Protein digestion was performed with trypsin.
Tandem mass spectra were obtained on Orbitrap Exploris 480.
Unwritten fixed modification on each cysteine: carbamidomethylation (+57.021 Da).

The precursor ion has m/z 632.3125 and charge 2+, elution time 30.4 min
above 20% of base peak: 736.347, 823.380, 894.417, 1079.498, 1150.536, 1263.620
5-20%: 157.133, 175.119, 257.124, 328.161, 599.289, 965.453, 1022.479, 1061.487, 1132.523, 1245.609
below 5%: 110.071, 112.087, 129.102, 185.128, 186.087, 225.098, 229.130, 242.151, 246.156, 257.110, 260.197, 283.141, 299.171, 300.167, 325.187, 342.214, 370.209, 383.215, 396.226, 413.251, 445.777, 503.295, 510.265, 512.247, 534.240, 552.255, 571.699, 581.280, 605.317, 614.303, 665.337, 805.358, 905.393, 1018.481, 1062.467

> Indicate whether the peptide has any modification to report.
No, none to report.

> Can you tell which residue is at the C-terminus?
Arginine, i.e. R.

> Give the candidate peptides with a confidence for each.
IAGGAASHSEHAR [high, 99%]

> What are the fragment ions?
- immonium H, 110.071
- immonium R-NH3, 112.087
- a2, 157.133
- y1, 175.119
- b2, 185.128
- internal AGG, 186.087
- internal SH, 225.098
- y2-NH3, 229.130
- b3, 242.151
- y2, 246.156
- internal AGGA, 257.124
- b4, 299.171
- a5, 342.214
- b5, 370.209
- y3, 383.215
- b7-H2O, 510.265
- y5-H2O, 581.280
- y5, 599.289
- b8, 665.337
- y6, 736.347
- y7, 823.380
- y8, 894.417
- y9, 965.453
- y10, 1022.479
- y11-H2O, 1061.487
- y11-NH3, 1062.467
- y11, 1079.498
- y12-H2O, 1132.523
- y12, 1150.536
- p, 1263.620

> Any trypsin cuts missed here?
None.

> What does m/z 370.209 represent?
m/z 370.209 is identified as b5, representing the first 5 residues (IAGGA), charge 1+.

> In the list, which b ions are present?
b2, b3, b4, b5 and b8.